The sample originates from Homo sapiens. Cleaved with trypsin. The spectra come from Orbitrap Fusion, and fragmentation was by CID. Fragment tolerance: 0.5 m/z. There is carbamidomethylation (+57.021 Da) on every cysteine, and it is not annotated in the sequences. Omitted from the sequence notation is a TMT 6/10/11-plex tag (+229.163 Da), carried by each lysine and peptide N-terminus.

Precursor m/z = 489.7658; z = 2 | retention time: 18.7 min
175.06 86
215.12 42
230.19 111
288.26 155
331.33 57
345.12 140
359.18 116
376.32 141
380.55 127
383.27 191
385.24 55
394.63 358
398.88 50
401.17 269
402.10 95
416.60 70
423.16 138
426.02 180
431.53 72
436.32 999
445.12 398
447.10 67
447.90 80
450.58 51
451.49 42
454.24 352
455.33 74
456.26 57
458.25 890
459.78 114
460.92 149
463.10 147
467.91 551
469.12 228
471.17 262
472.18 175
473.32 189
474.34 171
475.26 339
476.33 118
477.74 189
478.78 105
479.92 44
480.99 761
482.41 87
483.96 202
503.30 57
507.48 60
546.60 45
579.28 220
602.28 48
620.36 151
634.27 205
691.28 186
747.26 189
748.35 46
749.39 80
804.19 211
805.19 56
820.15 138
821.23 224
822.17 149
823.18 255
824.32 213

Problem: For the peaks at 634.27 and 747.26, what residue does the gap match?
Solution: Here the gap is 112.99, a match for leucine or isoleucine (L/I) with its residue mass of 113.08.

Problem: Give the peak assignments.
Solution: 175.06: y1 +R, 345.12: y3 +LG, 620.36: y6 +SGM, 359.18: b1 +E, 503.30: b3 +SG, 634.27: b4 +M, 747.26: b5 +L, 804.19: b6 +G, 215.12: y2-NH3, 602.28: y6-H2O, 475.26: a3, 480.99: prec-H2O^2, 748.35: b5 M+1, 805.19: b6 M+1

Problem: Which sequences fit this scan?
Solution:
  ESGMLGR | 90%